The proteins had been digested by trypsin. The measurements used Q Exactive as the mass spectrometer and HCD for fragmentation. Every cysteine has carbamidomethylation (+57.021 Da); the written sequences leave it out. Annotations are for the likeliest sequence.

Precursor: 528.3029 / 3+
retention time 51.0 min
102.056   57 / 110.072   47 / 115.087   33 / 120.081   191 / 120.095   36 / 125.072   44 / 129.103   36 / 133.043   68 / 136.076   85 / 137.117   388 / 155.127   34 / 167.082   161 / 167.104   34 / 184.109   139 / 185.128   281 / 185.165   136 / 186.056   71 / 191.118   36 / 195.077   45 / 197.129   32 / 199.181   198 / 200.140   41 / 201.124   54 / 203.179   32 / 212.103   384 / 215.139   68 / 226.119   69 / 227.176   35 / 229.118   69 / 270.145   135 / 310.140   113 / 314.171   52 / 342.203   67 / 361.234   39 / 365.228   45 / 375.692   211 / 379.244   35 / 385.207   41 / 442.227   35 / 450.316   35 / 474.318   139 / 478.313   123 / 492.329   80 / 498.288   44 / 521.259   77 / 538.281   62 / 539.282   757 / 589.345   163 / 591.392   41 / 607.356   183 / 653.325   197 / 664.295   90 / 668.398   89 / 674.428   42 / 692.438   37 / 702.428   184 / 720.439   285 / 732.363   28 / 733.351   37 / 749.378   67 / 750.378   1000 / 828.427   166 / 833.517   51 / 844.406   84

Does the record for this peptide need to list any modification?
Yes, the peptide carries a heavy SILAC label on K3 and a heavy SILAC label on R13.

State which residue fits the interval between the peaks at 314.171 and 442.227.
With a residue mass of 128.059, glutamine (Q) matches the gap of 128.056.

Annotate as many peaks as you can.
185.13 → y1 +R[+10.0083]
314.17 → y2 +E
442.23 → y3 +Q
539.28 → y4 +P
270.15 → y4^2
653.33 → y5 +N
750.38 → y6 +P
375.69 → y6^2
379.24 → b3 +ELK[+8.0142]
492.33 → b4 +I
607.36 → b5 +D
720.44 → b6 +I
833.52 → b7 +I
732.36 → y6-H2O
733.35 → y6-NH3
361.23 → b3-H2O
474.32 → b4-H2O
589.35 → b5-H2O
702.43 → b6-H2O
102.06 → a1
215.14 → a2
184.11 → int. PN-CO
199.18 → int. II-CO
201.12 → int. ID-CO
212.10 → int. PN
226.12 → int. PQ
227.18 → int. II
229.12 → int. ID
342.20 → int. IDI
365.23 → int. K[+8.0142]ID
478.31 → int. LK[+8.0142]ID

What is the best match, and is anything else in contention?
1) ELK[+8.0142]IDIIPNPQER[+10.0083] | 0.99

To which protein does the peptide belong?
Heat shock protein HSP 90-beta (HSP90AB1, P08238, Homo sapiens), residues 70 to 82 (shared; other genes: 1).

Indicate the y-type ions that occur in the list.
y1, y2, y3, y4, y5 and y6.

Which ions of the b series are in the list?
b3, b4, b5, b6 and b7.